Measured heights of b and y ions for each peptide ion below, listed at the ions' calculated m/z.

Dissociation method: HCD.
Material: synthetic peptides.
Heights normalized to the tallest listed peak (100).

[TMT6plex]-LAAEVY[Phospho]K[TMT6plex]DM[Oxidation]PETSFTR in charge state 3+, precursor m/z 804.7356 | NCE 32
175.12	22	y1
276.17	6	y2
343.25	26	b1
414.29	17	b2
423.24	3	y3
485.33	10	b3
510.27	6	y4
611.31	15	y5
614.37	12	b4
657.37	8	b7^2
713.44	6	b5
714.88	100	b8^2
728.87	3	y10^2
788.40	21	b9^2
837.41	17	y7
899.92	4	y12^2
901.45	7	b11^2
956.47	2	b6
984.45	16	y8
999.96	3	y14^2
1035.48	8	y15^2
1119.54	4	b15^2

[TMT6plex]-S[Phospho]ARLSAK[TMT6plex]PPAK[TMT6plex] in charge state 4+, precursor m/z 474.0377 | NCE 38
272.69	32	y3^2
312.66	88	b3^2
321.21	83	y4^2
369.20	2	b4^2
376.28	41	y1
397.17	26	b1
412.72	6	b5^2
418.24	15	b7^3
423.95	2	y8^3
447.31	31	y2
448.23	7	b6^2
475.98	14	y9^3
499.66	87	y10^3
499.84	32	y5^2
535.36	25	y6^2
544.37	93	y3
578.88	59	y7^2
635.42	49	y8^2
641.42	100	y4

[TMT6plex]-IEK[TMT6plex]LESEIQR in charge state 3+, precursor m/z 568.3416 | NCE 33
175.12	34	y1
303.18	3	y2
343.25	6	b1
415.28	10	b3^2
416.26	18	y3
471.82	11	b4^2
472.30	6	b2
536.34	33	b5^2
545.30	1	y4
579.86	16	b6^2
616.36	13	y8^2
632.34	14	y5
644.38	100	b7^2
680.89	24	y9^2
700.92	44	b8^2
761.38	6	y6
764.95	44	b9^2
874.46	5	y7

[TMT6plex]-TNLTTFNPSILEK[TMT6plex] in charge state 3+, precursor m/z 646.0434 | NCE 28
309.70	3	y3^2
376.28	32	y1
445.26	16	b2
458.29	49	y6^2
505.32	75	y2
515.31	5	y7^2
558.34	6	b3
618.40	100	y3
659.39	17	b4
731.49	27	y4
760.44	30	b5
818.52	12	y5
907.51	28	b6
915.57	30	y6
1021.55	62	b7
1029.61	4	y7
1205.64	5	b9

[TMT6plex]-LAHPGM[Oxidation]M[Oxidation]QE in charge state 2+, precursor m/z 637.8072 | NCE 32
148.06	1	y1
276.12	2	y2
343.25	7	b1
353.22	7	b5^2
414.29	30	b2
423.15	4	y3
426.73	13	b6^2
500.25	7	b7^2
551.35	100	b3
564.28	8	b8^2
570.19	1	y4
627.21	1	y5
648.40	2	b4
705.42	7	b5
724.26	27	y6
852.46	4	b6
861.32	1	y7

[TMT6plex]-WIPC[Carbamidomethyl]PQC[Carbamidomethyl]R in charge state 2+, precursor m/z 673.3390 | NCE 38
175.12	21	y1
335.15	6	y2
409.18	2	y6^2
416.25	100	b1
463.21	1	y3
529.33	62	b2
560.26	17	y4
626.39	1	b3
720.29	4	y5
786.42	14	b4
817.34	67	y6
930.43	18	y7
1011.53	1	b6

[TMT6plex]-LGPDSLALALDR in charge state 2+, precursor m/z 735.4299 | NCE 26
175.12	100	y1
343.25	67	b1
400.28	17	b2
612.36	100	b4
858.50	83	y8
883.51	17	b7
1067.63	17	b9
1070.58	17	y10
1127.61	50	y11
1295.74	50	b11

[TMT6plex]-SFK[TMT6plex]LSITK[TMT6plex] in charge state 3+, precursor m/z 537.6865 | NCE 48
317.20	88	b1
376.28	80	y1
411.27	40	b3^2
464.27	47	b2
467.81	27	b4^2
477.32	100	y2
511.33	60	b5^2
567.87	8	b6^2
574.39	6	y6^2
590.41	29	y3
647.93	6	y7^2
677.44	69	y4
790.52	34	y5
821.53	12	b3
934.61	5	b4
1021.64	4	b5

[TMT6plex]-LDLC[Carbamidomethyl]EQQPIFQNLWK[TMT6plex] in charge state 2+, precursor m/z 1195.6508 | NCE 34
343.25	18	b1
376.28	54	y1
458.28	77	b2
562.36	57	y2
571.37	23	b3
675.44	23	y3
731.40	26	b4
789.48	30	y4
860.44	39	b5
917.54	20	y5
988.50	53	b6
1064.61	36	y6
1116.56	100	b7
1177.69	5	y7
1213.61	7	b8
1274.75	79	y8
1326.69	22	b9
1402.80	11	y9
1473.76	10	b10
1530.86	7	y10
1601.82	8	b11
1659.91	5	y11
1715.86	7	b12
1819.94	5	y12
1828.95	5	b13
1933.02	4	y13

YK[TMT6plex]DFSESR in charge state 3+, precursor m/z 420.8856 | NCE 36
175.12	61	y1
262.15	61	y2
318.68	3	b3^2
391.19	19	y3
478.23	100	y4
521.33	26	b2
549.29	18	y7^2
625.29	38	y5
636.36	57	b3
740.32	29	y6

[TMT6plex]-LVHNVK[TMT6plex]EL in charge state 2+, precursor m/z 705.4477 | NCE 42
132.10	2	y1
343.25	100	b1
347.22	2	b4^2
442.32	61	b2
484.79	8	y6^2
575.38	9	b6^2
579.38	26	b3
618.40	33	y3
639.90	6	b7^2
693.42	36	b4
717.47	20	y4
792.49	16	b5
831.51	31	y5
968.57	23	y6
1067.64	11	y7

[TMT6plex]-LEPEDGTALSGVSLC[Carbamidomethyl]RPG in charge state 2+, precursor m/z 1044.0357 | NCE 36
173.09	7	y2
329.19	3	y3
343.25	45	b1
472.30	100	b2
489.22	4	y4
569.35	2	b3
602.31	4	y5
689.34	7	y6
698.39	9	b4
788.41	3	y7
808.39	2	y16^2
813.42	49	b5
845.43	7	y8
870.44	4	b6
932.46	12	y9
957.99	11	b16^2
971.49	7	b7
1042.53	13	b8
1045.55	8	y10
1116.58	8	y11
1155.61	9	b9
1217.63	6	y12
1242.64	4	b10
1274.65	65	y13
1299.66	5	b11
1389.68	9	y14
1398.73	5	b12
1485.76	2	b13
1518.72	2	y15
1615.77	34	y16
1744.82	5	y17
1914.98	1	b16

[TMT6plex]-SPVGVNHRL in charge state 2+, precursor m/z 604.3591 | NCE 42
288.20	25	y2
317.20	100	b1
425.26	16	y3
513.32	35	b3
539.30	27	y4
570.34	56	b4
669.41	39	b5
695.39	29	y6
783.46	63	b6
891.52	63	y8

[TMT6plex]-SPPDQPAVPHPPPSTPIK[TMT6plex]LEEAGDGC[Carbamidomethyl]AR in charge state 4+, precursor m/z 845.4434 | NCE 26
463.21	10	y4
626.33	20	b4
628.34	40	b10^2
676.35	10	y17^3
708.70	80	y18^3
754.39	20	b5
786.74	30	y20^3
922.48	10	b7
965.50	10	y16^2
1014.03	20	y17^2
1021.55	60	b8
1062.55	100	y18^2
1179.61	20	y20^2
1255.66	10	b10